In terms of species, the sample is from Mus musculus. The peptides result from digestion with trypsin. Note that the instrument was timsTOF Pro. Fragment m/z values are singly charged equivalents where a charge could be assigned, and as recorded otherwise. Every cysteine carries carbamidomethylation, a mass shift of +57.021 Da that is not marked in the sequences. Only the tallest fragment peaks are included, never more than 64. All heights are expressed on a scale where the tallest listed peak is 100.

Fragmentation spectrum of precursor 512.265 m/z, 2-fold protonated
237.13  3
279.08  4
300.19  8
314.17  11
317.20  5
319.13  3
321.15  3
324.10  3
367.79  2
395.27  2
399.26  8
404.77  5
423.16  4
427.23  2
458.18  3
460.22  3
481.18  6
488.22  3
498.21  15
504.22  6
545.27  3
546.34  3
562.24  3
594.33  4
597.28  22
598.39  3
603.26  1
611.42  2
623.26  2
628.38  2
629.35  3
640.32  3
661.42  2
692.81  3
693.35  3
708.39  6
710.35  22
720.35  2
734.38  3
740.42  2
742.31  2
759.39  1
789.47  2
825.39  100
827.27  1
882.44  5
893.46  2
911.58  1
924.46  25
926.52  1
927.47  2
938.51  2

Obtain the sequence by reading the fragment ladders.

Taking the precursor at m/z 512.265 with its charge of 2+, we get a neutral mass of 1022.515 Da.

y ladder, read from the C-terminal end, beginning with water plus a proton (19.018):
y? 498.21: +479.19 = a gap, not read here
y? 597.28: +99.07 = V
y? 710.35: +113.07 = L/I
y? 825.39: +115.04 = D
y? 924.46: +99.07 = V
MH+ - last y ion: 99.06 = V

Partial sequence: VVDLV(479.19 Da). Any L could be I.

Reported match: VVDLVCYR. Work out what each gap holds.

C(cam)YR accounts for the 479.19 gap (calc. 479.195).
Whole peptide: calculated 1022.522 Da, measured 1022.515.

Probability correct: 99%
Marked peaks: y3 = 498.21 | y4 = 597.28 | y5 = 710.35 | y6 = 825.39 | y7 = 924.46 | b3 = 314.17 | y2-NH3 = 321.15 | y3-NH3 = 481.18 | y5-NH3 = 693.35